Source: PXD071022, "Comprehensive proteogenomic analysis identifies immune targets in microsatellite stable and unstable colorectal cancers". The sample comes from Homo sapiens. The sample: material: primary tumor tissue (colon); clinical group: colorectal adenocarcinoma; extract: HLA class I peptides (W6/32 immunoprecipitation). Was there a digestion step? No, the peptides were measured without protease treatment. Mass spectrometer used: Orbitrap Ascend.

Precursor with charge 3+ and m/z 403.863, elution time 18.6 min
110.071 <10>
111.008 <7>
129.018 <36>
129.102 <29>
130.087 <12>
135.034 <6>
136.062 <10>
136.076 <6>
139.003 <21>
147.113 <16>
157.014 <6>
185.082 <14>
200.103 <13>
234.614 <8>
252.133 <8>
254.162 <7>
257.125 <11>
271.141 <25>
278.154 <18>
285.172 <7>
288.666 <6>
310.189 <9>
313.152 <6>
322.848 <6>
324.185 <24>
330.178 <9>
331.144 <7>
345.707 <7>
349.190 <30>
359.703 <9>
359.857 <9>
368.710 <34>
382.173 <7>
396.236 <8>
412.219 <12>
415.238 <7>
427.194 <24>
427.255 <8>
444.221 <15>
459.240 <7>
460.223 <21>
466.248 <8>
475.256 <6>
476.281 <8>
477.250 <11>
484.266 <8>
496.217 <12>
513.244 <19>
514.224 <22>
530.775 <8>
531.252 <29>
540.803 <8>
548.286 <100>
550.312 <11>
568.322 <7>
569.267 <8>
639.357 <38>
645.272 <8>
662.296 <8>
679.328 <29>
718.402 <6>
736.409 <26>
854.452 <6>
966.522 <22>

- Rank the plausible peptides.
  {"KSNNSMAQAMK": 0.99}

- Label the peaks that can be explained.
  129.102 (y1-H2O), 130.087 (y1-NH3), 147.113 (y1), 200.103 (internal-AQ), 257.125 (b5-H2O++), 271.141 (internal-AQA), 278.154 (y2), 313.152 (b3-NH3), 330.178 (b3), 331.144 (internal-MAQ), 349.190 (y3), 427.194 (b4-NH3), 444.221 (b4), 459.240 (y4-H2O), 460.223 (y4-NH3), 477.250 (y4), 513.244 (b5-H2O), 514.224 (b5-NH3), 531.252 (b5), 548.286 (y5), 645.272 (b6-NH3), 662.296 (b6), 679.328 (y6)

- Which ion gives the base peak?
  m/z 548.286 corresponds to y5, i.e. the last 5 residues (AQAMK), charge 1+.